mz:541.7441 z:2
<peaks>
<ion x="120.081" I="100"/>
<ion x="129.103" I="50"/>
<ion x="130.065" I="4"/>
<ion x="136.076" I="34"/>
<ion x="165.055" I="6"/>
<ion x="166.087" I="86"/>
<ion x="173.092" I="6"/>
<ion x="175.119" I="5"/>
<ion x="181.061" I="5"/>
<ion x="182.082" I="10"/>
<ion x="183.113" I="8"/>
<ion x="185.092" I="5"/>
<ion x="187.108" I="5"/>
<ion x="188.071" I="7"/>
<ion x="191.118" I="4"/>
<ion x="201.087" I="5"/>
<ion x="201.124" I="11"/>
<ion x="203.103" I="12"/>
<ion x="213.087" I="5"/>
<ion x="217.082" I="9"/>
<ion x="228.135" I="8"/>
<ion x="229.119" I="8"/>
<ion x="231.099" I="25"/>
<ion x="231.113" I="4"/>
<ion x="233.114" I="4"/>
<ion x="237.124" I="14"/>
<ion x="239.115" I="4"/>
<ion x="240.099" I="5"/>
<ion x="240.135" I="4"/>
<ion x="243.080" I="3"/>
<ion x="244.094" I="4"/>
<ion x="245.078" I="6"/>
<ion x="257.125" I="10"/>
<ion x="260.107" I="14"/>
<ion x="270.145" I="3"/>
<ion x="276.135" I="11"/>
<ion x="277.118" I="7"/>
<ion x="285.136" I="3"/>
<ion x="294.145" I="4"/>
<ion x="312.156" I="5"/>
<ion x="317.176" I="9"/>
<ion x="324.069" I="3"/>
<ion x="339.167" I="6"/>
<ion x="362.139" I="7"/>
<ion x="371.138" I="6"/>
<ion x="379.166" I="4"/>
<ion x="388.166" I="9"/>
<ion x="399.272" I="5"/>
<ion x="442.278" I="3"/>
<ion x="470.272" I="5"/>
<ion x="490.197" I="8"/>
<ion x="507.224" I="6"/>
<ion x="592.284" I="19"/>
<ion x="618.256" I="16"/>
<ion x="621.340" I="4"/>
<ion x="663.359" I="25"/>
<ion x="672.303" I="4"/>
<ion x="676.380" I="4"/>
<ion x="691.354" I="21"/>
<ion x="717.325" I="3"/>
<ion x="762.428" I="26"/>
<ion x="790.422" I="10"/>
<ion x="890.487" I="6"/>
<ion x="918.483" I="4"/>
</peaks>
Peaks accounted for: 166.09 (y1), 237.12 (y2), 231.10 (b2), 362.14 (b3), 490.20 (b4), 618.26 (b5), 717.33 (b6), 213.09 (b2-H2O), 203.10 (a2), 388.17 (internal MQQ), 120.08 (immonium F)
Top hit: TEMQQVEAF
How sure: almost certain, 99%
PTMs: none
Monoisotopic mass: 1081.4750 Da
Intensity explained: 39%

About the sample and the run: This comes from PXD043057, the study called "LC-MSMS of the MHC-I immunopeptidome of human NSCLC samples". The origin of the sample is Homo sapiens. A protease was not used on the sample before the peptides were measured. Instrument: orbitrap.